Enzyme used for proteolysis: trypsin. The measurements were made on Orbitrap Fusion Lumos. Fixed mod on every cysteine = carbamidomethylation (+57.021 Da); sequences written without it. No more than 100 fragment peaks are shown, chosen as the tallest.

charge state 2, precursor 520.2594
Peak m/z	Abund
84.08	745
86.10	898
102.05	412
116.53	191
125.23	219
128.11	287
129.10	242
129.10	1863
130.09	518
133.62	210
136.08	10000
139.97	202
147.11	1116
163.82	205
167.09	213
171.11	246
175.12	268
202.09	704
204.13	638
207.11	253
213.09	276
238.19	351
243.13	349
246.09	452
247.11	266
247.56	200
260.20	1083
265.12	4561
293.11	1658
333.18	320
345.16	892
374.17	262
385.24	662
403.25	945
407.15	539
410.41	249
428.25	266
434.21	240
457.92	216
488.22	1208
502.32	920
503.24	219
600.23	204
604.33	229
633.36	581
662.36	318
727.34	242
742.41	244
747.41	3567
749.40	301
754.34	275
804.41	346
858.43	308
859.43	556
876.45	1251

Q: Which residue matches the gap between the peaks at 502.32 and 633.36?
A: Observed difference: 131.04. Matching residue: methionine (M). Residue mass: 131.04.

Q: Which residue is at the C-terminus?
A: K = lysine.

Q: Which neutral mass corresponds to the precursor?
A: Computed: 1038.504 Da. Method: (m/z − 1.00728) × 2.

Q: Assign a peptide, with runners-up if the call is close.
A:
1. YENMVE[Methyl]IK (prob. 90%)

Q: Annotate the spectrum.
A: 84.08: K-NH3 immonium, 86.10: L/I immonium, 102.05: E immonium, 129.10: y1-H2O, 130.09: y1-NH3, 136.08: Y immonium, 147.11: y1, 243.13: int(VE[Methyl]), 246.09: int(NM), 260.20: y2, 265.12: a2, 293.11: b2, 345.16: int(NMV), 374.17: int(MVE[Methyl]), 385.24: y3-H2O, 403.25: y3, 407.15: b3, 488.22: int(NMVE[Methyl]), 502.32: y4, 633.36: y5, 747.41: y6, 858.43: y7-H2O, 876.45: y7